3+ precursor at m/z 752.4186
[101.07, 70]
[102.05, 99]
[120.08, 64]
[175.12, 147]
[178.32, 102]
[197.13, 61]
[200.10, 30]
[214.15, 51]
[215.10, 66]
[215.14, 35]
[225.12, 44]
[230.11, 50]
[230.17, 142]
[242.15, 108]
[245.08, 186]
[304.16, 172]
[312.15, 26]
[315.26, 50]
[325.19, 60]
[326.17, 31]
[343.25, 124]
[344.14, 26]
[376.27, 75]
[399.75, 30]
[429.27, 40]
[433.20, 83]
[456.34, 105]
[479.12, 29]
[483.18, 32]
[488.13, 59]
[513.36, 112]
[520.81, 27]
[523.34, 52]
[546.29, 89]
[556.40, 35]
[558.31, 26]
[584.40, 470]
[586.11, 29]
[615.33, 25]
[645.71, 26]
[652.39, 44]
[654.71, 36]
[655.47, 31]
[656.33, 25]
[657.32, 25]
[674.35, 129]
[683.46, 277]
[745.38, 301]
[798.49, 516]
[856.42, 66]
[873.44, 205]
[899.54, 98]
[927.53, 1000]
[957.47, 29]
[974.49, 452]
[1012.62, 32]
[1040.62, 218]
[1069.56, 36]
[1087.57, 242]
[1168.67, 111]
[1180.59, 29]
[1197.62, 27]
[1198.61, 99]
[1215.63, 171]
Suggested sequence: [TMT6plex]-IIGAVDQ[Deamidated]IQLTQAQLEER (very high)
Modified residues: a TMT 6/10/11-plex tag on the N-terminus and deamidation on Q7 | Elemental formula: C95[13C]4H168N25[15N]O33 | Mass error: -1.4 ppm | Matched intensity: 88% | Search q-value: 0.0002 | Protein: Caveolae-associated protein 1 (Cavin1, O54724) | Protein positions: 63-80 | Taxon: Mus musculus | Residues whose order the peaks leave open: none
Peak assignments:
ion	m/z
immonium Q	101.07
immonium E	102.05
y1	175.12
int(LT-H2O)	197.13
int(QA)	200.10
int(IQ-CO)	214.15
int(VD)	215.10
int(LT)	215.14
int(TQ)	230.11
whole tag	230.17
int(IQ)	242.15
int(DQ[Deamidated])	245.08
y2	304.16
a1	315.26
b1	343.25
int(VDQ[Deamidated])	344.14
y3	433.20
b2	456.34
b3	513.36
y4	546.29
a4	556.40
b4	584.40
a5	655.47
y5-H2O	656.33
y5-NH3	657.32
y5	674.35
b5	683.46
y6	745.38
b6	798.49
y7-NH3	856.42
y7	873.44
a7	899.54
b7	927.53
y8-NH3	957.47
y8	974.49
a8	1012.62
b8	1040.62
y9-H2O	1069.56
y9	1087.57
b9	1168.67
y10-H2O	1197.62
y10-NH3	1198.61
y10	1215.63

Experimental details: Sample: Mus musculus. Recorded for this sample: strain: C57BL/6J; material: quadriceps muscle; extract: TiO2 phosphopeptide enrichment (acetyl-lysine flow-through); sex: female; mixed groups: young, aged, aged + Corylin, pooled reference. Proteins were proteolysed with trypsin. Spectrometer: Orbitrap Fusion Lumos.